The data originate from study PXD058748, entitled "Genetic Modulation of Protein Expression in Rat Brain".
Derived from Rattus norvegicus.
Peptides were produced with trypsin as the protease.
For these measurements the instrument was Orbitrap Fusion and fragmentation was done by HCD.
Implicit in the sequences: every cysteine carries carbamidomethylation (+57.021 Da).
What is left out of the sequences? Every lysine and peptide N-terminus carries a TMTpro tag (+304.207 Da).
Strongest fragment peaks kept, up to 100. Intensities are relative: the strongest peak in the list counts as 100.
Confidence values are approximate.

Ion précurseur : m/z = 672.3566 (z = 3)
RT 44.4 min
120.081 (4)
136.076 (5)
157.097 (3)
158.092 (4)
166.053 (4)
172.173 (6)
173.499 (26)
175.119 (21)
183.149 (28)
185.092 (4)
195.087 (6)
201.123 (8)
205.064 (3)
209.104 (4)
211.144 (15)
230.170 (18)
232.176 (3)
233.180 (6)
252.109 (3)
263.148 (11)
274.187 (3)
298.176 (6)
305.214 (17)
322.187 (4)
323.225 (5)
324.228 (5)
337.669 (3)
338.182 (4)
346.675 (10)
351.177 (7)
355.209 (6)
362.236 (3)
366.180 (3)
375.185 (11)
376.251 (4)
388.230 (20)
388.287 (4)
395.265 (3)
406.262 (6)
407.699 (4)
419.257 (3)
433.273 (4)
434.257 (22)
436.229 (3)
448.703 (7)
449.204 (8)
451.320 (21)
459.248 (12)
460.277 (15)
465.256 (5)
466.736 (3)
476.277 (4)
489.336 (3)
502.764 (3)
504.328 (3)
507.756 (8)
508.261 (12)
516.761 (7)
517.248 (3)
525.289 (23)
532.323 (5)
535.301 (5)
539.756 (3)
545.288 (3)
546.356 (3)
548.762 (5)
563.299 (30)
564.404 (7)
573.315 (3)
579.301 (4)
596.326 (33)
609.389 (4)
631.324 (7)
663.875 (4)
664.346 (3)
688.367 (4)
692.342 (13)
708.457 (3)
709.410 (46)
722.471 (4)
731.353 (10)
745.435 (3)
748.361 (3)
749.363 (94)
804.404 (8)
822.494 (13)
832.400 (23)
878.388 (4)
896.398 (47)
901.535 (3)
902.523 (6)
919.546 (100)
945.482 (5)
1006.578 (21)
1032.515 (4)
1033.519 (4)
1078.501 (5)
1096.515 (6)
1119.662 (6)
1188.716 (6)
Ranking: {"EEEGM[Oxidation]LSPILAHGGVR": "very strong"}
Modifications: oxidation on M5
Elemental formula: C80[13C]7H144N22[15N]2O28S
Bond coverage: 14 of 15
From protein: AP-1 complex subunit mu-1 (Ap1m1, Q32Q06)
Location: 41-56
Taxon: Rattus norvegicus
Order taken from the database: none
Annotated peaks:
* 157.097 = int(GV)
* 158.092 = y1-NH3
* 175.119 = y1
* 183.149 = int(PI-CO)
* 185.092 = int(SP)
* 195.087 = int(HG)
* 201.123 = int(LS)
* 205.064 = int(GM[Oxidation])
* 209.104 = int(AH)
* 211.144 = int(PI)
* 252.109 = int(HGG)
* 263.148 = y5²⁺
* 274.187 = y2
* 298.176 = int(LSP)
* 305.214 = intact tag
* 322.187 = int(LAH)
* 324.228 = int(PIL)
* 351.177 = int(HGGV)
* 355.209 = y7²⁺
* 388.230 = y4
* 395.265 = int(PILA)
* 406.262 = a1
* 434.257 = b1
* 460.277 = y9²⁺
* 508.261 = y5-NH3
* 525.289 = y5
* 532.323 = int(PILAH)
* 535.301 = a2
* 545.288 = b2-H2O
* 563.299 = b2
* 579.301 = y6-NH3
* 596.326 = y6
* 664.346 = a3
* 692.342 = b3
* 709.410 = y7
* 731.353 = b4-H2O
* 749.363 = b4
* 822.494 = y8
* 832.400 = b5-CH4SO
* 878.388 = b5-H2O
* 896.398 = b5
* 902.523 = y9-NH3
* 919.546 = y9
* 945.482 = b6-CH4SO
* 1006.578 = y10
* 1032.515 = b7-CH4SO
* 1033.519 = b7-CH4SO isotope
* 1078.501 = b7-H2O
* 1096.515 = b7
* 1119.662 = y11